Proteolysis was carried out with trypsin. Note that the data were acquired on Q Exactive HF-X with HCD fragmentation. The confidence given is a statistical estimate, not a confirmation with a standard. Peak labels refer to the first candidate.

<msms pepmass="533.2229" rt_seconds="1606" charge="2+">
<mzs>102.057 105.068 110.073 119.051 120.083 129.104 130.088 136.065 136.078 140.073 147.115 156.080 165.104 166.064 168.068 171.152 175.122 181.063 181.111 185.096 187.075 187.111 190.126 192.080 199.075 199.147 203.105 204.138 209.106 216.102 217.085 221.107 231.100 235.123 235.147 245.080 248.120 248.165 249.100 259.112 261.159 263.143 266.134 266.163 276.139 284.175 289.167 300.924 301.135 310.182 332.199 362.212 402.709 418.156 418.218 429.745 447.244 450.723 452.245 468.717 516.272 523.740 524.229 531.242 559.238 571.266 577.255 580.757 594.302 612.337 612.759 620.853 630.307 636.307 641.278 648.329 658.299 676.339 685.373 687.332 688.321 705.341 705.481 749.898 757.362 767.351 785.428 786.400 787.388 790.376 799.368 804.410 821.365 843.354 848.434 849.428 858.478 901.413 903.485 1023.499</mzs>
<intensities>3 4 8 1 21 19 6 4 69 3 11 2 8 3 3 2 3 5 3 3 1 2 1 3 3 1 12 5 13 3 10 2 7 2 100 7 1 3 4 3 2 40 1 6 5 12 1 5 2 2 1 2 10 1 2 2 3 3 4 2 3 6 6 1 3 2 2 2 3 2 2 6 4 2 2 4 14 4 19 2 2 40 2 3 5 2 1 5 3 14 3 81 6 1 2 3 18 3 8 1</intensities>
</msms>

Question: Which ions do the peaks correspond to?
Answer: 102.06 is imm(E), 129.10 is y(1)-H2O, 130.09 is y(1)-NH3, 136.08 is imm(Y), 147.12 is y(1), 217.09 is a(2), 245.08 is b(2), 310.18 is y(2), 571.27 is y(4), 594.30 is y(5)-CH4SO, 641.28 is y(5)-NH3, 658.30 is y(5), 757.36 is y(6)-CH4SO, 821.37 is y(6)

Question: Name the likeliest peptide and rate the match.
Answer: DEYSNM[Oxidation]YK 99%
Probable co-eluting peptide: YVVGNSYHK, 2+, precursor 533.78. Ions: 263.14 is b(2), 284.18 is y(2), 362.21 is b(3), 447.24 is y(3), 705.34 is y(6), 804.41 is y(7), 903.49 is y(8)